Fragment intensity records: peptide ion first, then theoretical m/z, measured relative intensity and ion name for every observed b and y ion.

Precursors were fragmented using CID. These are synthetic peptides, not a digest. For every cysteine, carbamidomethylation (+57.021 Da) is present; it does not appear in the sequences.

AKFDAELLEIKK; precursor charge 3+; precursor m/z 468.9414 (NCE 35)
147.113 1.96% = y1
194.650 0.58% = y3 2+
200.139 6.09% = b2
259.171 0.53% = y4 2+
267.140 0.03% = b5 2+
275.208 1.44% = y2
315.713 4.71% = y5 2+
331.661 1.01% = b6 2+
347.208 1.15% = b3
372.255 11.74% = y6 2+
388.203 8.65% = b7 2+
388.292 8.65% = y3
436.776 0.27% = y7 2+
444.745 3.02% = b8 2+
462.235 3.42% = b4
472.295 1.40% = y8 2+
509.266 0.80% = b9 2+
517.334 19.79% = y4
529.808 6.49% = y9 2+
533.272 1.64% = b5
603.342 100.00% = y10 2+
629.856 0.53% = b11 2+
630.419 15.60% = y5
662.314 12.43% = b6
667.390 3.08% = y11 2+
743.503 4.99% = y6
775.398 12.55% = b7
872.545 0.67% = y7
888.483 1.75% = b8
943.582 0.96% = y8
1017.525 1.54% = b9
1058.609 0.06% = y9
1130.609 1.86% = b10

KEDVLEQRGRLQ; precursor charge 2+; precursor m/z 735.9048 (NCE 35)
258.145 2.35% = b2
260.160 7.24% = y2
373.172 2.29% = b3
379.225 1.01% = y6 2+
416.262 2.74% = y3
472.240 4.71% = b4
473.283 3.28% = y4
500.288 4.87% = y8 2+
528.278 11.77% = b9 2+
549.823 10.38% = y9 2+
585.324 12.37% = b5
606.328 31.25% = b10 2+
607.336 17.05% = y10 2+
629.384 5.64% = y5
662.870 53.17% = b11 2+
714.367 100.00% = b6
757.443 1.37% = y6
842.425 3.13% = b7
886.485 3.79% = y7
998.527 2.01% = b8
999.569 3.10% = y8
1055.548 2.27% = b9
1098.638 3.76% = y9
1211.649 13.11% = b10
1213.665 8.37% = y10
1324.733 17.61% = b11
1342.707 1.98% = y11

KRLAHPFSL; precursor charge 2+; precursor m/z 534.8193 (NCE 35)
219.134 1.96% = y2
235.166 2.51% = b4 2+
285.203 1.14% = b2
300.661 0.05% = y5 2+
303.695 0.89% = b5 2+
336.179 0.13% = y6 2+
352.222 3.91% = b6 2+
366.202 2.19% = y3
392.721 0.12% = y7 2+
398.287 1.00% = b3
425.756 84.86% = b7 2+
463.255 53.17% = y4
469.272 53.22% = b8 2+
469.325 53.22% = b4
470.772 7.29% = y8 2+
600.314 2.53% = y5
606.383 100.00% = b5
671.351 0.86% = y6
703.436 1.81% = b6
784.435 1.91% = y7
850.505 2.16% = b7
937.537 0.24% = b8
940.536 1.38% = y8